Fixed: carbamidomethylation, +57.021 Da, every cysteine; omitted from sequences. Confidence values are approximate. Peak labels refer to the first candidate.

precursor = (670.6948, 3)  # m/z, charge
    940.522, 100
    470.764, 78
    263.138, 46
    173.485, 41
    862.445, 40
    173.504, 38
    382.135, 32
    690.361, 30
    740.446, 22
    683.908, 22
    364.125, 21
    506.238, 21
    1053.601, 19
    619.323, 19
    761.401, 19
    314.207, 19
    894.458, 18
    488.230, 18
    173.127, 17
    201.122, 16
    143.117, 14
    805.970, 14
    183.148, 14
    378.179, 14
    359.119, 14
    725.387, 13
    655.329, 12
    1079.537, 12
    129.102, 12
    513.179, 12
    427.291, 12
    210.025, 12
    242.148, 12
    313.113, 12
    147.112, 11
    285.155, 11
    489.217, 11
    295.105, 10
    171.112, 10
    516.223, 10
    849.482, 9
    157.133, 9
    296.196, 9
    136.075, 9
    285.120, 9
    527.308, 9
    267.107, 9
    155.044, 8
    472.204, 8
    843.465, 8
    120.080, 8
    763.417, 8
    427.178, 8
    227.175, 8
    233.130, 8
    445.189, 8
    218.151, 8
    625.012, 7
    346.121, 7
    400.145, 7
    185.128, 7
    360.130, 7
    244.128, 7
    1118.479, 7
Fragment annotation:
843.465 → y7
940.522 → y8 +P
470.764 → y8²⁺
1053.601 → y9 +I
527.308 → y9²⁺
683.908 → y12²⁺ +SLI
740.446 → y13²⁺ +I
805.970 → y14²⁺ +M
849.482 → y15²⁺ +S
155.044 → b2 +GN(-17.03)
313.113 → b4 +GT
400.145 → b5 +S
295.105 → b4-H2O
382.135 → b5-H2O
513.179 → b6-H2O
285.120 → a4
296.196 → ISL-H2O internal
314.207 → ISL internal
427.291 → ISLI internal
Call: GN(-17.03)GTSMISLIIPPKDQISR (40%)
Precursor neutral mass: 2009.063 Da

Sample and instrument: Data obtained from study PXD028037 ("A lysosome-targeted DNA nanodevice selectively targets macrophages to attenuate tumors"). Source organism: Mus musculus. Digestion protease: trypsin. Spectra were acquired by HCD fragmentation; the instrument was Orbitrap Fusion Lumos.